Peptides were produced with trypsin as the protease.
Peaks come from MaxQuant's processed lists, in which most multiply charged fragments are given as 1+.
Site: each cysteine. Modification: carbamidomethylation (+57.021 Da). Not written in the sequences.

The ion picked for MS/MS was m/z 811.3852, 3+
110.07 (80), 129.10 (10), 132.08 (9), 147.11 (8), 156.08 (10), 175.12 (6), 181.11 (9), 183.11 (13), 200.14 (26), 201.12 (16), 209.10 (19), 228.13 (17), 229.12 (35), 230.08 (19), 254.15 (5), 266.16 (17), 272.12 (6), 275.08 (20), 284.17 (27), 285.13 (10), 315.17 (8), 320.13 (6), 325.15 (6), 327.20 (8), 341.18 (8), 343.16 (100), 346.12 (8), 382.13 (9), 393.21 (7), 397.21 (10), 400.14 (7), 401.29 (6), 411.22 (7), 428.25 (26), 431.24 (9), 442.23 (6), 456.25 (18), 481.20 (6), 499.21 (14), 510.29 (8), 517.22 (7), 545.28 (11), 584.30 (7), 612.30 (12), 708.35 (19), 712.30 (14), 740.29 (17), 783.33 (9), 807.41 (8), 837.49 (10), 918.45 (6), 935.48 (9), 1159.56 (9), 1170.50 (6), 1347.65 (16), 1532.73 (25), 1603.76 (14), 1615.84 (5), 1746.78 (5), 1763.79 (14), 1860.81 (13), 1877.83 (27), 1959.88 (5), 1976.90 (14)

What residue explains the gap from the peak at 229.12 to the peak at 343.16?
The peaks are 114.04 apart, matching asparagine (N) with residue mass 114.04.

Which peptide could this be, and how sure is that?
LDNLVNCAGQSTSHQVYNFHK
Assignment confidence: 99%

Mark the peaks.
147.11: y1 +K
284.17: y2 +H
431.24: y3 +F
545.28: y4 +N
708.35: y5 +Y
807.41: y6 +V
935.48: y7 +Q
1159.56: y9 +SH
1347.65: y11 +ST
1532.73: y13 +GQ
1603.76: y14 +A
1763.79: y15 +C
1877.83: y16 +N
1976.90: y17 +V
229.12: b2 +LD
343.16: b3 +N
456.25: b4 +L
129.10: y1-18
266.16: y2-18
918.45: y7-17
1860.81: y16-17
1959.88: y17-17
325.15: b3-18
201.12: a2
315.17: a3
428.25: a4
200.14: NL-28 internal
228.13: NL internal
230.08: DN internal
275.08: NC internal
285.13: FH internal
327.20: NLV internal
346.12: NCA internal
442.23: DNLV internal
110.07: immonium H

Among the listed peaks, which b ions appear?
b2, b3 and b4.

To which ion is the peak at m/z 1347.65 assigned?
m/z 1347.65 represents y11, namely the last 11 residues (STSHQVYNFHK), charge 1+.

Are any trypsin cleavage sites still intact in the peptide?
None present.